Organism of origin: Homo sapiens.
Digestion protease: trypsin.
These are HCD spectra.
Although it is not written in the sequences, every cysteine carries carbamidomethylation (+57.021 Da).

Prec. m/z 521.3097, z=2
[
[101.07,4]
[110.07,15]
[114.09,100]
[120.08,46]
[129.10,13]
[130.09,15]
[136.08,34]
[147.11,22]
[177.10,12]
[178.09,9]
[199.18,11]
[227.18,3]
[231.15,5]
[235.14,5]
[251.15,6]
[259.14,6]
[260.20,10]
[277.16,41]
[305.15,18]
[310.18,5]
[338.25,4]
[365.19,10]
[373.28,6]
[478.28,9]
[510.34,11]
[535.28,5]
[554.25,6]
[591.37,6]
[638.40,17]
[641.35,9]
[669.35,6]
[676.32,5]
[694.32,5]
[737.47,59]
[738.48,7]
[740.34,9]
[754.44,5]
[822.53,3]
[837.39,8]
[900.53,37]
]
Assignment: (ac)-VYVQHLLK (99%)
PTMs: acetylation on the N-terminus
Chemical formula: C50H80N12O12
Theoretical neutral mass: 1040.6019 Da
Bond coverage: 7 of 7
Source protein: NADPH--cytochrome P450 reductase (POR, P16435)
Location: 603-610
Neutral mass: 1040.605 Da
Ion assignments: [(101.07, "imm Q"), (110.07, "imm H"), (114.09, "a(1)"), (129.10, "y(1)-H2O"), (130.09, "y(1)-NH3"), (136.08, "imm Y"), (147.11, "y(1)"), (199.18, "internal LL-CO"), (227.18, "internal LL"), (251.15, "internal HL"), (260.20, "y(2)"), (277.16, "a(2)"), (305.15, "b(2)"), (365.19, "internal VQH"), (373.28, "y(3)"), (478.28, "internal VQHL"), (510.34, "y(4)"), (638.40, "y(5)"), (737.47, "y(6)"), (900.53, "y(7)")]